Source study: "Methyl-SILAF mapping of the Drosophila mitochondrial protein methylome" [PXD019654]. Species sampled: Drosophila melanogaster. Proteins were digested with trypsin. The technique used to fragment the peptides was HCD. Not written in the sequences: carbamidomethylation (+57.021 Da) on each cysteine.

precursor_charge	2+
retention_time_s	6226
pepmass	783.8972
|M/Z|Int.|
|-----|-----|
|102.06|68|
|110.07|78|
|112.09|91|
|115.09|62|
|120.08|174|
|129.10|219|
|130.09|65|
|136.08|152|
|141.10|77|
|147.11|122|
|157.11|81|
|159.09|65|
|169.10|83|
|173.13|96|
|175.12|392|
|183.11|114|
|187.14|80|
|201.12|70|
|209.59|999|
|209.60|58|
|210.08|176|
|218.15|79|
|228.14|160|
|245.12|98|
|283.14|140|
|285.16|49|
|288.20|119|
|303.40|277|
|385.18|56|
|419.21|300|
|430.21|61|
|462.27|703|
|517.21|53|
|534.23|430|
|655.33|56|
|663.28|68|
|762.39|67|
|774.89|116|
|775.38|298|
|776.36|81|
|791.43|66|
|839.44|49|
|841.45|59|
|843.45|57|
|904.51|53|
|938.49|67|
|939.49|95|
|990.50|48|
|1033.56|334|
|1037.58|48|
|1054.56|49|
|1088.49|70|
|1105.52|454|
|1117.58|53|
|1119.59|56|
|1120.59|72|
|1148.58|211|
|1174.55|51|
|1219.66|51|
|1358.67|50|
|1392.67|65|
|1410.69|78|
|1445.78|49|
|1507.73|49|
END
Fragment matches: 175.12 (y_1 +R), 462.27 (y_4 +SLS), 791.43 (y_7 +TLD), 904.51 (y_8 +I), 1033.56 (y_9 +E), 1148.58 (y_10 +D), 1410.69 (y_12 +FD), 419.21 (b_3 +RFD), 534.23 (b_4 +D), 663.28 (b_5 +E), 776.36 (b_6 +I), 990.50 (b_8 +TL), 1105.52 (b_9 +D), 1392.67 (b_12 +SLS), 157.11 (y_1-H2O), 245.12 (y_2-NH3), 517.21 (b_4-NH3), 1088.49 (b_9-NH3), 1174.55 (b_10-H2O), 774.89 (p-H2O++), 775.38 (p-NH3++), 173.13 (int. SL-CO), 183.11 (int. SL-H2O), 201.12 (int. SL), 102.06 (imm(E)), 112.09 (imm(R-NH3)), 120.08 (imm(F))
Rank 1: RFDDEITLDSLSR
How sure: almost certain, 99%
Lower-ranked matches: none found
PTMs: none | Elemental formula: C66H107N19O25 | Theoretical neutral mass: 1565.7686 Da | Error: +7.2 ppm | Matched intensity: 53% | Bond coverage: 8 of 12 | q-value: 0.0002 | Source protein: Mitochondrial proton/calcium exchanger protein (Letm1, P91927) | Species: Drosophila melanogaster | Stretches of unproven order: F2-D3, T7-L8, S10-S12